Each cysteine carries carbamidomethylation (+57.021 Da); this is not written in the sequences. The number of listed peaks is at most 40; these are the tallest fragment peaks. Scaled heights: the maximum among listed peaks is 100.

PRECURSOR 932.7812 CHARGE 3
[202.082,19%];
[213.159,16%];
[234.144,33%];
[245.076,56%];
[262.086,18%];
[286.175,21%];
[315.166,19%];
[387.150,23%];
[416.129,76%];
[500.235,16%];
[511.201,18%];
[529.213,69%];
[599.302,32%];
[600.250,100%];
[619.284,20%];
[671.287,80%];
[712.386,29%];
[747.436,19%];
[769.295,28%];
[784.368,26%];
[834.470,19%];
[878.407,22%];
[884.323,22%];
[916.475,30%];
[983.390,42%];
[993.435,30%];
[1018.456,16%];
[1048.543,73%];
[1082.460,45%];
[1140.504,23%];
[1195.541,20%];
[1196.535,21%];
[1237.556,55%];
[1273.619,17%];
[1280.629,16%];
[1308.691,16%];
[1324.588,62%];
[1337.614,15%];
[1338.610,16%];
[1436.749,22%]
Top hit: VIQEEIFGPVTCVSPFDTEDEAVSK - very likely, 90%
Mods: only the fixed ones; Chemical formula: C123H190N28O44S; Monoisotopic mass: 2795.3211 Da; Precursor mass error: +0.2 ppm; Bonds covered: 10 of 24; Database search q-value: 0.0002; Protein's organism: Sparus aurata
Labelled peaks:
[202.082,19%] = none;
[213.159,16%] = b2;
[234.144,33%] = y2;
[245.076,56%] = none;
[262.086,18%] = none;
[286.175,21%] = none;
[315.166,19%] = none;
[387.150,23%] = int QEE;
[416.129,76%] = none;
[500.235,16%] = int IQEE;
[511.201,18%] = none;
[529.213,69%] = none;
[599.302,32%] = b5;
[600.250,100%] = none;
[619.284,20%] = y11++;
[671.287,80%] = none;
[712.386,29%] = b6;
[747.436,19%] = none;
[769.295,28%] = none;
[784.368,26%] = none;
[834.470,19%] = none;
[878.407,22%] = y8;
[884.323,22%] = none;
[916.475,30%] = b8;
[983.390,42%] = none;
[993.435,30%] = y9;
[1018.456,16%] = none;
[1048.543,73%] = none;
[1082.460,45%] = none;
[1140.504,23%] = y10;
[1195.541,20%] = none;
[1196.535,21%] = none;
[1237.556,55%] = y11;
[1273.619,17%] = none;
[1280.629,16%] = none;
[1308.691,16%] = none;
[1324.588,62%] = y12;
[1337.614,15%] = none;
[1338.610,16%] = none;
[1436.749,22%] = none

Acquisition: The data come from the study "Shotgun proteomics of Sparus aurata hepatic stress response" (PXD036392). The origin of the sample is Sparus aurata. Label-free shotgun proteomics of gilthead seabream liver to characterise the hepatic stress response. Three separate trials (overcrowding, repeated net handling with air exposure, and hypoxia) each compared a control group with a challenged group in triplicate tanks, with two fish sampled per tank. Sample details: material: liver; trial: net handling; time: 45 days. The proteins underwent trypsin digestion. MS instrument: Q Exactive.